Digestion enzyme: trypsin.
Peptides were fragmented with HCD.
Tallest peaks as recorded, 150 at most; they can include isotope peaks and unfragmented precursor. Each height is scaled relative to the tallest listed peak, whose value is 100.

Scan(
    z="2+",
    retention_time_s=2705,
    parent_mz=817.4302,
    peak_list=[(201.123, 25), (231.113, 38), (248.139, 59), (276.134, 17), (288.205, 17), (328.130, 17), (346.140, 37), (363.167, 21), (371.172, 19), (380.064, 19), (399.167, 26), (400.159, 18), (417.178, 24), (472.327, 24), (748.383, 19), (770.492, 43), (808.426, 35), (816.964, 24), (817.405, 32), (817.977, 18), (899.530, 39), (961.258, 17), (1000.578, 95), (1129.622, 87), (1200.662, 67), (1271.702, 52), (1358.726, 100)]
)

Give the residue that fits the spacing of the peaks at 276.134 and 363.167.
The gap comes to 87.033. The residue that fits is serine (S), residue mass 87.032.

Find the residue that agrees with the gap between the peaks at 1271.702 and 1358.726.
Gap 87.024: serine (S), residue mass 87.032.

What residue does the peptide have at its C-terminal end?
The residue is arginine (R).

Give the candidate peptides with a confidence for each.
QFSAAETENAILALR
Estimated probability: 0.99
Alternatives: none found

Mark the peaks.
288.21 [y2], 472.33 [y4], 770.49 [y7], 899.53 [y8], 1000.58 [y9], 1129.62 [y10], 1200.66 [y11], 1271.70 [y12], 1358.73 [y13], 276.13 [b2], 363.17 [b3], 346.14 [b3-NH3], 417.18 [b4-NH3], 248.14 [a2], 808.43 [parent-H2O++]

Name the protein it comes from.
DNA polymerase III subunit delta (CT1948, Q8KB46), residues 304 to 318.

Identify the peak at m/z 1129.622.
What appears at m/z 1129.622 is y10, namely the last 10 residues (ETENAILALR), charge 1+.

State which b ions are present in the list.
b2 and b3.

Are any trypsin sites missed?
No.